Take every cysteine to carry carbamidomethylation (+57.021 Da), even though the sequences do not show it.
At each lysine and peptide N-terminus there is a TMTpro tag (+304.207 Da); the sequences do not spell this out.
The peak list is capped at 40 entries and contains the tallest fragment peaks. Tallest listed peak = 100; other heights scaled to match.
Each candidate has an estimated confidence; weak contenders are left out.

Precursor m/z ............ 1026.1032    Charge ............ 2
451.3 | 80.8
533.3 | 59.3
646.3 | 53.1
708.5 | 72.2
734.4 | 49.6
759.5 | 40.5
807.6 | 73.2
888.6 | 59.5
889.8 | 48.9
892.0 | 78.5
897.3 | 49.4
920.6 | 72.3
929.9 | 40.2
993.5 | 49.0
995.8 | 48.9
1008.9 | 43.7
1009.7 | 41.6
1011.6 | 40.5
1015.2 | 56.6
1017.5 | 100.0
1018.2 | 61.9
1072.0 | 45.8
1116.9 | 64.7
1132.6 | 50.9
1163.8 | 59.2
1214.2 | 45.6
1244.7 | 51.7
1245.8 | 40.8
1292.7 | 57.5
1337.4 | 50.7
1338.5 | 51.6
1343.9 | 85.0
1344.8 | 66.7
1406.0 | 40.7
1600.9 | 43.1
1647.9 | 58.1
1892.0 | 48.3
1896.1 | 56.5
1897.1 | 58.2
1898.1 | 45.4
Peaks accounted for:
y1 +K 451.3
y3 +QE 708.5
y4 +V 807.6
y5 +I 920.6
y7 +NE 1163.8
y8 +E 1292.7
y9 +L 1406.0
y11 +EI 1647.9
b2 +VE 533.3
b3 +I 646.3
b4 +L 759.5
b5 +E 888.6
b8 +NEI 1244.7
b9 +V 1343.9
b11 +QE 1600.9
b8+i 1245.8
b9+i 1344.8
Match: VEILENEIVQEK - 99%
Modifications: only the fixed ones; Molecular formula: C79[13C]14H157N17[15N]4O29; Share of listed intensity explained: 45%; Bonds covered: 9 of 11; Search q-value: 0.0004; Protein: Girdin (CCDC88A, Q3V6T2); Residues: 507-518; Taxon: Homo sapiens; Order not shown by the fragments: N6-E7, Q10-E11

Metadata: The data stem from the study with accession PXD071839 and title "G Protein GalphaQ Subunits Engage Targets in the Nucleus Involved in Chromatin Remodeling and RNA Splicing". Organism of origin: Homo sapiens. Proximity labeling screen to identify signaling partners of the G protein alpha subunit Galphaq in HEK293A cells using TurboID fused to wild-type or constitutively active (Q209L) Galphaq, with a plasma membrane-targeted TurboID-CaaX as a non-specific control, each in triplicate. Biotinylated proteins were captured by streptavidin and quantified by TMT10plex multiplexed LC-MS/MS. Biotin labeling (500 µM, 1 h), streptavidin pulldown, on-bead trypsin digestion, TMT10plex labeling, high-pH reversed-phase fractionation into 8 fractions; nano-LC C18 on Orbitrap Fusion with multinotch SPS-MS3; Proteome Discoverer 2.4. Sample conditions: strain: HEK293A; material: cells; extract: streptavidin pulldown of biotinylated proteins; multiplexed conditions: Galphaq(Q209L)-TurboID, Galphaq(wild type)-TurboID, TurboID-CaaX control. Cleaved with trypsin. Spectra were recorded on Orbitrap Fusion using CID fragmentation. Expect fragment mass errors of up to 0.5 m/z.